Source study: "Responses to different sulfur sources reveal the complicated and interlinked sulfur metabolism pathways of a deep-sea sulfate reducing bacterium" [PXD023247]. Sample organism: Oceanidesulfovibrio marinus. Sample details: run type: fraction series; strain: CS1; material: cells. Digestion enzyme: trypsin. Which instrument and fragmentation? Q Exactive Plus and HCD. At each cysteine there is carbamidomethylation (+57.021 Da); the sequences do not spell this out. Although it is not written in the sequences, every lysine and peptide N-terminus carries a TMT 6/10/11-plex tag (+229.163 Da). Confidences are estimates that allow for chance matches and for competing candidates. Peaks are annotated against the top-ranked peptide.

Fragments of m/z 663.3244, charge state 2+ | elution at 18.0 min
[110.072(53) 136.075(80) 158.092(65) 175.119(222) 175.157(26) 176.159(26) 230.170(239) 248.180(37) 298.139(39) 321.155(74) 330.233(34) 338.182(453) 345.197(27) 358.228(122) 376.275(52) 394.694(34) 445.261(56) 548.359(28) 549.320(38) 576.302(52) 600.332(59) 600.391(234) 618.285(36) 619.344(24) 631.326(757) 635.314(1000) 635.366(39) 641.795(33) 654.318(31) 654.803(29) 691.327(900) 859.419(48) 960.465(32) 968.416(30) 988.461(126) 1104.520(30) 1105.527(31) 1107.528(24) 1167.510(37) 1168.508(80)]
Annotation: 136.08 imm(Y); 158.09 y1-NH3; 175.12 y1; 230.17 intact tag; 298.14 int PAE; 321.16 y2-NH3; 330.23 a1; 338.18 y2; 358.23 b1; 445.26 b2; 576.30 b3; 618.29 y5-NH3; 635.31 y5; 654.32 precursor-H2O^2; 654.80 precursor-NH3^2; 691.33 b4; 859.42 b6; 960.47 a7; 968.42 y8; 988.46 b7
Shortlist:
- QSMDPAEYR - almost certain
Modifications: only the fixed ones
Elemental formula: C53[13C]4H89N14[15N]O19S
Theoretical neutral mass: 1324.6284 Da
Mass error: +4.4 ppm
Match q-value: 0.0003